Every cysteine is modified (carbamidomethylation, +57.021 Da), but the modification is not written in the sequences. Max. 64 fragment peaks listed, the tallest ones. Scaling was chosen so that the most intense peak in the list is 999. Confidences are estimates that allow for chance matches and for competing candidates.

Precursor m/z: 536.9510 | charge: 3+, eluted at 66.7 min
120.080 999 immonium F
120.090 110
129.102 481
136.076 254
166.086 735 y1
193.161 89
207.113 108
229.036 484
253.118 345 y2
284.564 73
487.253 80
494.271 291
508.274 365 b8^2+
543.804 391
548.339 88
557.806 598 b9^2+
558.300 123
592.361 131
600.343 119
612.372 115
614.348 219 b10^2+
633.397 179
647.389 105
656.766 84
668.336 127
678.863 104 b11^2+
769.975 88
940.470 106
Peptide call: KTLQRDCLVLESF [probable]
Calculated monoisotopic mass: 1607.8341 Da; Share of listed intensity explained: 48%; Backbone bonds with an ion: 5 of 12; Protein match: Phosphatidylinositol 4-phosphate 5-kinase type-1 gamma (PIP5K1C, O60331); Protein positions: 300-312; Protein's organism: Homo sapiens; Neutral mass: 1607.831 Da; Order not fixed by the main ion series: K1-L8

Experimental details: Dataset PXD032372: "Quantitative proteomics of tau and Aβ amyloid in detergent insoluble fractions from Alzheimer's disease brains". Sample origin: Homo sapiens. The sample: material: frontal cortex; clinical group: Alzheimer's disease. Peptides were produced with Lys-N as the protease. The measurements used Orbitrap Eclipse as the mass spectrometer and HCD for fragmentation.